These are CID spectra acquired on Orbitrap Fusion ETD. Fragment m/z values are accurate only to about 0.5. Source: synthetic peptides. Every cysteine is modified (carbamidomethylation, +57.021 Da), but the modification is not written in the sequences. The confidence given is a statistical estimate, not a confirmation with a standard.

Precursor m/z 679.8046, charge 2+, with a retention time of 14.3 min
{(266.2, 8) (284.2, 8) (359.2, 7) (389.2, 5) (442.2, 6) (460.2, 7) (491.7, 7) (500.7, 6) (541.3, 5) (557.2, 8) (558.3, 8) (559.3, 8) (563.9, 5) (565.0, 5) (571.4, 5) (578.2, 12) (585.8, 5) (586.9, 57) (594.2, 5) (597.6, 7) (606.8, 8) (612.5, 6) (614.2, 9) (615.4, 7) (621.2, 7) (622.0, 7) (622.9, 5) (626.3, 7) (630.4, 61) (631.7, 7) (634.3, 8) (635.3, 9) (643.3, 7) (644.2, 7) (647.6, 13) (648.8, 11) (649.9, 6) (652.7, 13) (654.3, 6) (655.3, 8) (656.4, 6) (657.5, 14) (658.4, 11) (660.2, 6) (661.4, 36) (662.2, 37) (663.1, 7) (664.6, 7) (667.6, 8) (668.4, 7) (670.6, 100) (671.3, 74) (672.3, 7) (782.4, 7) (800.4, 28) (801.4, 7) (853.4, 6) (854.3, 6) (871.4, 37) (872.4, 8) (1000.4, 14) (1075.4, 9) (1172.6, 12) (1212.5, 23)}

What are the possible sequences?
VSGDEAENCIHK (0.99)

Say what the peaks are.
y2 at 284.2; y4 at 557.2; y6 at 800.4; y7 at 871.4; y8 at 1000.4; y8 2+ at 500.7; y9 2+ at 558.3; y10 at 1172.6; y10 2+ at 586.9; y11 2+ at 630.4; b4 at 359.2; b10 at 1075.4; b11 at 1212.5; b11 2+ at 606.8; y2-H2O at 266.2; y5-NH3 at 654.3; y6-H2O at 782.4; y7-H2O at 853.4; y7-NH3 at 854.3; b6-H2O at 541.3; a5 at 460.2; a7 at 660.2; prec-H2O 2+ at 670.6; y6 isotope at 801.4; y7 isotope at 872.4

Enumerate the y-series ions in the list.
y2, y4, y6, y7, y8, y9, y10 and y11.

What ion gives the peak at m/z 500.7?
The m/z 500.7 peak is y8 2+, meaning the last 8 residues (EAENCIHK), charge 2+.